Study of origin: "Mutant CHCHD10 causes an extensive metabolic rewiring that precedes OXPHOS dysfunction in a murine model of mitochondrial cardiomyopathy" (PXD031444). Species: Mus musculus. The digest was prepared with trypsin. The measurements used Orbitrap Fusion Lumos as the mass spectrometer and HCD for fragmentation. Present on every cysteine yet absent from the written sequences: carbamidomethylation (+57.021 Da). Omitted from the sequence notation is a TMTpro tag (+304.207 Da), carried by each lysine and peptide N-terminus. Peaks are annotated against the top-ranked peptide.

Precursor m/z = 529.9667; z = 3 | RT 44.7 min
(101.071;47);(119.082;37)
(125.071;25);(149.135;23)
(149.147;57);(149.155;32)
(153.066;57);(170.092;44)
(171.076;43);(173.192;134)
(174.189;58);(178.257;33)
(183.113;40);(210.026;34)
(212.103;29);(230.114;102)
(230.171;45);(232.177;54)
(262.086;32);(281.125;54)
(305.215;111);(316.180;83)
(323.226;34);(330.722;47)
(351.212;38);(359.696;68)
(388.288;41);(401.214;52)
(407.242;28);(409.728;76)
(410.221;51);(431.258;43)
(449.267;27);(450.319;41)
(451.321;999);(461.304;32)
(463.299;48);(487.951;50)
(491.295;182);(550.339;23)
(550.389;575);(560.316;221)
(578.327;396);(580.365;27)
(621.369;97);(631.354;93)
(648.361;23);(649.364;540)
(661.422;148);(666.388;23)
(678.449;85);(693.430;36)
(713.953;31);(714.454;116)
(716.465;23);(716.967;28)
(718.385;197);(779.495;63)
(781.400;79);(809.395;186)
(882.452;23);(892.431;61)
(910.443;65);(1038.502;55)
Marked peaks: {"451.321": "y(1)", "550.389": "y(2)", "649.364": "b(3)", "578.327": "b(2)", "560.316": "b(2)-H2O", "809.395": "b(4)", "491.295": "b(1)", "661.422": "y(3)-NH3", "305.215": "tag ion", "230.114": "internal TQ", "621.369": "a(3)", "631.354": "b(3)-H2O", "678.449": "y(3)", "781.400": "a(4)", "910.443": "b(5)", "779.495": "y(4)", "892.431": "b(5)-H2O", "1038.502": "b(6)", "463.299": "a(1)", "101.071": "imm Q", "262.086": "internal CT", "212.103": "internal TQ-H2O", "882.452": "a(5)"}
Potential peptides:
- WSACTQVK [99%]
Modified residues: only the fixed ones
Formula: C58[13C]14H116N14[15N]4O19S
Calculated mass: 1586.8736 Da
Precursor mass error: +2.9 ppm
Backbone bonds with an ion: 7 of 7
Taxon: Mus musculus
Observed mass: 1586.878 Da
Residues whose order the peaks leave open: none